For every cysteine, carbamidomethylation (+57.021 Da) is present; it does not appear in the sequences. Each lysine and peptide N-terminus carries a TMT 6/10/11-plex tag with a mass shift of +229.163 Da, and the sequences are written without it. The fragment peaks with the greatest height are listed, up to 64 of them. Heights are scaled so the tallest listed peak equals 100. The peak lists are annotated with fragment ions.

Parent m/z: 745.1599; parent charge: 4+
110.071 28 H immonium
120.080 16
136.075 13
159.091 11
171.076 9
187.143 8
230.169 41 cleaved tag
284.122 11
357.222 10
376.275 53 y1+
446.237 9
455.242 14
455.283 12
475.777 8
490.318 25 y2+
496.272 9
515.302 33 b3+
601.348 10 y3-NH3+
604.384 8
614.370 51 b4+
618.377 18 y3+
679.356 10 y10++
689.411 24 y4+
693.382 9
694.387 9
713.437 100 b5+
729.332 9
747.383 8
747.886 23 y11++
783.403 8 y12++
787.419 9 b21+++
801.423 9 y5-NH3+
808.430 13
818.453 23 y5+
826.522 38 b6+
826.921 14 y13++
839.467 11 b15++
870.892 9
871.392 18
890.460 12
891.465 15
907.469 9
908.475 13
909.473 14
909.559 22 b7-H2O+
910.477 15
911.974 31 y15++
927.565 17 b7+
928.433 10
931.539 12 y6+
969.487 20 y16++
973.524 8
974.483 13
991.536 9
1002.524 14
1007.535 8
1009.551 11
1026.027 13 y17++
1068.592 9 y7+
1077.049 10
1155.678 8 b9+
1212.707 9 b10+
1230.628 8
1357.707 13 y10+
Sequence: IGDVVLTIDGISAHGMTHLEAQNK
Chance of being right: 0.99
Share of listed intensity explained: 64%
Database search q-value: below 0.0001
Source protein: PDZ and LIM domain 5 (PDLIM5, A0ABI7XWW3)
Location: 46-69
Species: Felis catus

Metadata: Material from Felis catus was analysed. Sample conditions: material: kidney cortex. Digestion of the proteins employed trypsin. The instrument was Orbitrap Fusion Lumos.